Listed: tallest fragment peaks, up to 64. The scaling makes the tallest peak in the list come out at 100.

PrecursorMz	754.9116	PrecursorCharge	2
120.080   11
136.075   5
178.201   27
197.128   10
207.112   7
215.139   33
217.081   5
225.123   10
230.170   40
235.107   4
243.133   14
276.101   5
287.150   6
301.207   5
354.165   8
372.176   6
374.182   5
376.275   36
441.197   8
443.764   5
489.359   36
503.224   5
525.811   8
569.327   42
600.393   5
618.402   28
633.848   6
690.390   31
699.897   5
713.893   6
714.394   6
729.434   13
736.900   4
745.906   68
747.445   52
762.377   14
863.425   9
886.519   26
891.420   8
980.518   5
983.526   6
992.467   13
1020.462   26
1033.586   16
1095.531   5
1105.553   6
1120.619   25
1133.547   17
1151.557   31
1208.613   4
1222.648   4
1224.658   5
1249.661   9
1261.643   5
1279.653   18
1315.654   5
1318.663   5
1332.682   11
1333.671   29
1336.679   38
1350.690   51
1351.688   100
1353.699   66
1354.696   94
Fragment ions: 745.906: precursor-H2O(2+) | 747.445: y4 | 569.327: y7(2+) | 230.170: intact tag | 376.275: y1 | 489.359: y2 | 215.139: a2 | 690.390: y9(2+) | 618.402: y3 | 886.519: y5-NH3 | 1020.462: b8 | 1120.619: y7-NH3 | 1133.547: b9 | 1033.586: y6-NH3 | 243.133: b2 | 762.377: b6 | 992.467: a8 | 729.434: y4-H2O | 120.080: imm. F | 225.123: b2-H2O | 863.425: a7 | 1249.661: y8-NH3 | 441.197: b4-H2O | 525.811: y6(2+) | 891.420: b7 | 354.165: b3-H2O | 207.112: internal SF-CO | 372.176: b3 | 1105.553: a9 | 633.848: y8(2+) | 600.393: y3-H2O | 443.764: y5-NH3(2+) | 217.081: internal ES | 235.107: internal SF
Ranking:
1. ELESFREELK[+229.1629] (99%)
Modifications: a TMT 6/10/11-plex tag on K10
Elemental formula: C64[13C]4H110N15[15N]O22
Theoretical neutral mass: 1507.8085 Da
Cleavages seen: 8 of 9
Protein match: Alpha-2-macroglobulin receptor-associated protein (Lrpap1, P55302)
Species: Mus musculus
Observed mass: 1507.809 Da

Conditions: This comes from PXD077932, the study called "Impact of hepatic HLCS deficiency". The sample analysed here came from Mus musculus. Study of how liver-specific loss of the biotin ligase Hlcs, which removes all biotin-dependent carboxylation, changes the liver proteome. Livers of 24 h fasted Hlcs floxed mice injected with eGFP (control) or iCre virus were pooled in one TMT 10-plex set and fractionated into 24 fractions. Conditions of this sample: run type: fraction series; material: liver; genotype: Hlcs floxed; time: 24 h fasted; tmt mix: eGFP-injected control and iCre-injected Hlcs liver knockout; fraction: 8. Proteins were proteolysed with trypsin. Fragmentation: HCD; instrument: Orbitrap Fusion Lumos.